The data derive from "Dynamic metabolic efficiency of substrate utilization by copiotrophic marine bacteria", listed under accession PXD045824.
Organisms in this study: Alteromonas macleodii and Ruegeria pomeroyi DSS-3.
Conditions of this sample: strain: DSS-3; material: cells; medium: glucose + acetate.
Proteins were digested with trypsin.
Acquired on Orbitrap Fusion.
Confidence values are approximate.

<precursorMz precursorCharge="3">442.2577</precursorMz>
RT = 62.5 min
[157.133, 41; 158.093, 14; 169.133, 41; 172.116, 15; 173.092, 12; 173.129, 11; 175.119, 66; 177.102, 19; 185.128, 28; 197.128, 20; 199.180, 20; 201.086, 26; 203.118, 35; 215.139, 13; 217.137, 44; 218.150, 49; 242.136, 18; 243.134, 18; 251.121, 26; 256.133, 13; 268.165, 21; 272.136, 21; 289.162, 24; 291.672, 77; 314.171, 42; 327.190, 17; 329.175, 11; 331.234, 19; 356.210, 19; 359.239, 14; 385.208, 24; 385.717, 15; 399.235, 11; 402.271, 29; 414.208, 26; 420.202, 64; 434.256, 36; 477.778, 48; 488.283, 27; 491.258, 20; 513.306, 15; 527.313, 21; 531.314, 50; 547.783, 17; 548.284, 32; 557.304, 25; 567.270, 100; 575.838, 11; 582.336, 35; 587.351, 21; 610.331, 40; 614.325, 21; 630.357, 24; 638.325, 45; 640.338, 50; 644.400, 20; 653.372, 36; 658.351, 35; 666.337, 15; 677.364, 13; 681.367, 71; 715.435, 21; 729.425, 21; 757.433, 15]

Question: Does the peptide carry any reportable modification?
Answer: No.

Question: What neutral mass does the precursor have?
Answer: Taking the proton mass 1.00728 off the m/z and then multiplying by 3 gives 1323.751 Da.

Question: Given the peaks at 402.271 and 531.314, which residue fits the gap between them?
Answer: The gap comes to 129.043. The residue that fits is glutamate (E), residue mass 129.043.

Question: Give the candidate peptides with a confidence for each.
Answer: AERGPVAIEAIAK [0.99]

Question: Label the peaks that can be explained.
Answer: 173.092 is a2+ | 201.086 is b2+ | 218.150 is y2+ | 256.133 is b5++ | 268.165 is internal PVA | 314.171 is internal AIE | 331.234 is y3+ | 385.208 is internal AIEA | 402.271 is y4+ | 414.208 is b4+ | 513.306 is y5-H2O+ | 531.314 is y5+ | 582.336 is a6+ | 610.331 is b6+ | 644.400 is y6+ | 653.372 is a7+ | 681.367 is b7+ | 715.435 is y7+

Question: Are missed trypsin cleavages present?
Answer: The missed-cleavage count is 1, with no cut after R3.

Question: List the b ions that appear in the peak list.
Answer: b2, b4, b5, b6 and b7.

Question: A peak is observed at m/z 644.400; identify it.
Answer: m/z 644.400: y6+, the last 6 residues (IEAIAK), charge 1+.

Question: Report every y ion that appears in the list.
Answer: y2, y3, y4, y5, y6 and y7.